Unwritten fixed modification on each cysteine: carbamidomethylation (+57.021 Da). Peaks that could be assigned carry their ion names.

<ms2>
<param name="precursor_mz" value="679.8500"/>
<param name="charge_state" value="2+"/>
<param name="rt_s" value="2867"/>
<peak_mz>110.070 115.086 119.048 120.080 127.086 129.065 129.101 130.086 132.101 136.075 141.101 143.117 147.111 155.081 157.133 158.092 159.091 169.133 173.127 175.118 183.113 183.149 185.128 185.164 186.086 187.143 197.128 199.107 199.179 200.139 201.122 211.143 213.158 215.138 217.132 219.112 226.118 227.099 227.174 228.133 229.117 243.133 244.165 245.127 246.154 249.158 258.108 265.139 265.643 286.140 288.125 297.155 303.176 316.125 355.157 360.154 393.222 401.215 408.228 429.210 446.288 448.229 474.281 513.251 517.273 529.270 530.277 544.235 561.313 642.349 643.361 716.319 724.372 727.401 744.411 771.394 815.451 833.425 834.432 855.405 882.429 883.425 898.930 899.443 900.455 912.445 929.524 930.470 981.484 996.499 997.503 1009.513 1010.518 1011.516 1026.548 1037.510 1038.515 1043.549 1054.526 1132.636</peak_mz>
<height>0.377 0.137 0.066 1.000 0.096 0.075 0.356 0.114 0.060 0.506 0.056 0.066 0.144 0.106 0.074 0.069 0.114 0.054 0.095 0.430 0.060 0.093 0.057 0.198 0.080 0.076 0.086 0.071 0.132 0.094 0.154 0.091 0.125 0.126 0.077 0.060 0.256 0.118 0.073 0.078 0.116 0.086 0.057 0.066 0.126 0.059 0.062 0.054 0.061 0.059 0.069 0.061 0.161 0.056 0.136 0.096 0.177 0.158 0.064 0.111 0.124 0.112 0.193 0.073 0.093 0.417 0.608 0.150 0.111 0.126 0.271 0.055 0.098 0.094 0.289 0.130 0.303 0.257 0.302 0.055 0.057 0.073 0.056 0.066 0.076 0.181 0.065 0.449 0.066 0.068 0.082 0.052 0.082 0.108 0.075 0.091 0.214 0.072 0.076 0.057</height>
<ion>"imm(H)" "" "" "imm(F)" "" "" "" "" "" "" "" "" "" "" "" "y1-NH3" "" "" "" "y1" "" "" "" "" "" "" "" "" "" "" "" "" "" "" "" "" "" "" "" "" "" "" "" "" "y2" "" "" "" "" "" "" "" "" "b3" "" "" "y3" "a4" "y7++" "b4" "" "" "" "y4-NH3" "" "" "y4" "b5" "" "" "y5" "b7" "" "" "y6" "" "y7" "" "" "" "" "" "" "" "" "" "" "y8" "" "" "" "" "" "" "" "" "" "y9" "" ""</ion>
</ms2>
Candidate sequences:
* [Gln->pyro-Glu]-QGFLDATIHFAR, probability 99%
Chemical formula: C63H91N17O17 | Monoisotopic mass: 1357.6779 Da | Precursor mass error: +5.6 ppm | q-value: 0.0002 | Neutral mass: 1357.685 Da | Residues whose order the peaks leave open: Q1-F3
Probable co-eluting peptide: RFGIPFDFGPQEIPEQR (3+), giving 303.176 = y2 | 474.281 = b4 | 529.270 = y4 | 642.349 = y5 | 771.394 = y6 | 833.425 = b7 | 996.499 = y8 | 1037.510 = b9

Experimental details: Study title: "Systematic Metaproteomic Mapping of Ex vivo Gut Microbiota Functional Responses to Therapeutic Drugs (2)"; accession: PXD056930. The protease used was trypsin. For these measurements the instrument was Orbitrap Exploris 480 and fragmentation was done by HCD.